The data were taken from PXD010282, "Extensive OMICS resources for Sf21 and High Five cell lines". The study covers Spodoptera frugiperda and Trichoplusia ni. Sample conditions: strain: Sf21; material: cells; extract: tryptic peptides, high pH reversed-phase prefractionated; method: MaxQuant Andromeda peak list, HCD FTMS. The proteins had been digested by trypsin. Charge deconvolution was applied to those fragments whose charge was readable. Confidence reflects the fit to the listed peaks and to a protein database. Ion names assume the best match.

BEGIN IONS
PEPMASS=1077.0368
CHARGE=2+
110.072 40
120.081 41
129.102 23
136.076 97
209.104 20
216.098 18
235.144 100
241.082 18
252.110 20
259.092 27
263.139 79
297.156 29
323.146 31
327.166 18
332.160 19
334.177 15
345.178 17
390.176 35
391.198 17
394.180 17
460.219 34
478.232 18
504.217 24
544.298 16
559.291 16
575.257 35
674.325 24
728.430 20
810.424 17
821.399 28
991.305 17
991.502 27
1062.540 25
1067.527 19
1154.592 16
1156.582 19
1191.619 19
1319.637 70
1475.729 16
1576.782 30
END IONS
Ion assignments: y3 (390.18) | y4 (504.22) | y5 (575.26) | y6 (674.33) | y7 (821.40) | y9 (991.50) | y10 (1062.54) | y13 (1319.64) | y15 (1475.73) | y16 (1576.78) | b2 (263.14) | b3 (334.18) | b4 (391.20) | b5 (478.23) | b5-H2O (460.22) | b6-H2O (559.29) | a2 (235.14) | int(HA) (209.10) | int(AGS) (216.10) | int(NH) (252.11) | int(ANH) (323.15) | int(GSVT) (345.18) | imm(H) (110.07) | imm(F) (120.08) | imm(Y) (136.08)
Candidate sequences:
- YVAGSVTGVGAEAGLFVANHAY (prob. 0.99)
Monoisotopic mass: 2152.0589 Da
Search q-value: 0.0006
Neutral mass: 2152.059 Da
Residues whose order the peaks leave open: Y1-V2, G8-V9, G10-E12, G14-L15, H20-Y22